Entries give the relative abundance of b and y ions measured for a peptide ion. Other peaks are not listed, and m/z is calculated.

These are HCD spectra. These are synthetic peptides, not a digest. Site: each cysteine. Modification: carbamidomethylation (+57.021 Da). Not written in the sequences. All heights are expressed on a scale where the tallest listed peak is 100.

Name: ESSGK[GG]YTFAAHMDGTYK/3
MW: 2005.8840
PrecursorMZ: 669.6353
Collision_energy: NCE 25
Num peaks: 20
147.11 14 y1
217.08 18 b2
426.19 25 y7 2+
461.71 14 y8 2+
468.25 14 y4
497.23 14 y9 2+
570.76 18 y10 2+
583.27 8 y5
621.28 31 y11 2+
647.30 11 b11 2+
702.82 100 y12 2+
714.31 27 y6
823.89 19 y13 2+
851.37 32 y7
852.40 49 y14 2+
895.91 56 y15 2+
922.41 20 y8
939.43 9 y16 2+
993.45 10 y9
1140.51 10 y10

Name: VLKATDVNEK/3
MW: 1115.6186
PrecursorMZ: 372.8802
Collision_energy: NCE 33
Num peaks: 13
147.11 79 y1
245.14 4 y4 2+
276.16 23 y2
390.20 56 y3
412.29 9 b4
452.74 13 y8 2+
489.27 36 y4
509.28 6 y9 2+
604.29 22 y5
628.37 11 b6
705.34 34 y6
776.38 100 y7
904.47 8 y8

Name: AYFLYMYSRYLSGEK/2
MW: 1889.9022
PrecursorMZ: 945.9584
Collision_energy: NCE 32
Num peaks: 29
147.11 17 y1
235.11 68 b2
276.16 6 y2
333.18 19 y3
382.18 100 b3
420.21 36 y4
495.26 28 b4
533.29 8 y5
617.30 5 y10 2+
658.32 10 b5
696.36 7 y6
698.83 23 y11 2+
755.37 27 y12 2+
789.36 4 b6
828.91 35 y13 2+
852.46 7 y7
910.44 10 y14 2+
939.49 24 y8
1102.55 48 y9
1195.56 7 b9
1233.59 62 y10
1358.62 5 b10
1396.66 61 y11
1471.71 10 b11
1509.74 20 y12
1558.74 5 b12
1615.76 2 b13
1656.81 5 y13
1744.80 2 b14